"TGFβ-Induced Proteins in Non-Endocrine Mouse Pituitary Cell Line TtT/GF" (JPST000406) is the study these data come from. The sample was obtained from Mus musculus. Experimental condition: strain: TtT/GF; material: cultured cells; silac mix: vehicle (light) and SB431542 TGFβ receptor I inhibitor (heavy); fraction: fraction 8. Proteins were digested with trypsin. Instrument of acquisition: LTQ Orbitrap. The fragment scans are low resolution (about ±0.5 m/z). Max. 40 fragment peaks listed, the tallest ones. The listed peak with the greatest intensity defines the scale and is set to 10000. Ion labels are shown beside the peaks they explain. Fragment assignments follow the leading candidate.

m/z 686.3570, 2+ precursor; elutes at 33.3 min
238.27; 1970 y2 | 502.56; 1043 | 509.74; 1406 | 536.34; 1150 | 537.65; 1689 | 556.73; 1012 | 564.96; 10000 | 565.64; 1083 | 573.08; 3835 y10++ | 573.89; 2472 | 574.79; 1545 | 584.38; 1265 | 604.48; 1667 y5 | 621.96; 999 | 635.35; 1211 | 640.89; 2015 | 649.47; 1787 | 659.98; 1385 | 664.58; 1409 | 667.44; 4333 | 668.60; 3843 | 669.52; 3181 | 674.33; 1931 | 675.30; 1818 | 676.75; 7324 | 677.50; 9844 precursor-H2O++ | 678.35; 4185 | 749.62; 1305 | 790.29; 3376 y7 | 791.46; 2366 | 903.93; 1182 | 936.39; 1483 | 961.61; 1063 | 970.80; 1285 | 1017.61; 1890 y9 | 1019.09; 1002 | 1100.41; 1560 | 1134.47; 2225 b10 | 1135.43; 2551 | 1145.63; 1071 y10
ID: LIQNLDANHDGR(+6.02), probability 99%
Precursor mass error: -0.3 ppm; Intensity explained: 26%; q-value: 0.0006; Protein: Protein S100-A16 (S100a16, Q9D708); Position in protein: 62-73; Stretches of unproven order: N4-L5, D6-A7, N8-D10, G11-R12